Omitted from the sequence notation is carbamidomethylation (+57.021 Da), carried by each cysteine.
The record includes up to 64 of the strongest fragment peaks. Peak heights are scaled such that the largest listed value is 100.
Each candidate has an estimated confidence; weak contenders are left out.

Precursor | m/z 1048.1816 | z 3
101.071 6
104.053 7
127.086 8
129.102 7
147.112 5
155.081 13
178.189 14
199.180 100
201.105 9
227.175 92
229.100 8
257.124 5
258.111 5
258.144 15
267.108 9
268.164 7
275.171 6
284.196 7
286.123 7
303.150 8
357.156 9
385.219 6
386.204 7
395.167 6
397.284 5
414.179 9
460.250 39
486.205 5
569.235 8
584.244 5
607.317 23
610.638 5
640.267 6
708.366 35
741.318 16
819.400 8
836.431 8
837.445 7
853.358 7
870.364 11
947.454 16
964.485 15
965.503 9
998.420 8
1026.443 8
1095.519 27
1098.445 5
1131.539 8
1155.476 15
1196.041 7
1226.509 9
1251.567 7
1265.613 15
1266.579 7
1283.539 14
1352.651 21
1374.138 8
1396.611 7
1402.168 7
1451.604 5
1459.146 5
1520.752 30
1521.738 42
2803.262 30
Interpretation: LLIGPMQETASSHEQPASGLMQQTFGQQK, 99%
Monoisotopic mass: 3141.5223 Da
Mass error: +0.2 ppm
Bonds covered: 14 of 28
Neutral mass: 3141.523 Da
What each peak is: 101.071 = immonium Q | 104.053 = immonium M | 127.086 = internal-GP-CO | 129.102 = y1-H2O+ | 147.112 = y1+ | 155.081 = internal-GP | 199.180 = a2+ | 201.105 = internal-PM-CO | 227.175 = b2+ | 229.100 = internal-PM | 257.124 = internal-QQ | 258.144 = y2-NH3+ | 267.108 = internal-HE | 268.164 = internal-IGP | 275.171 = y2+ | 284.196 = internal-LIG | 286.123 = internal-GPM | 357.156 = internal-PMQ | 385.219 = y3-H2O+ | 386.204 = y3-NH3+ | 395.167 = internal-HEQ | 397.284 = b4+ | 414.179 = internal-GPMQ | 460.250 = y4+ | 607.317 = y5+ | 708.366 = y6+ | 819.400 = y7-NH3+ | 836.431 = y7+ | 947.454 = y8-NH3+ | 964.485 = y8+ | 965.503 = b9-H2O+ | 1095.519 = y9+ | 1265.613 = y11+ | 1352.651 = y12+ | 1520.752 = y14+ | 2803.262 = y26+

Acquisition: enzyme=trypsin. Instrument for these spectra: Orbitrap Fusion Lumos.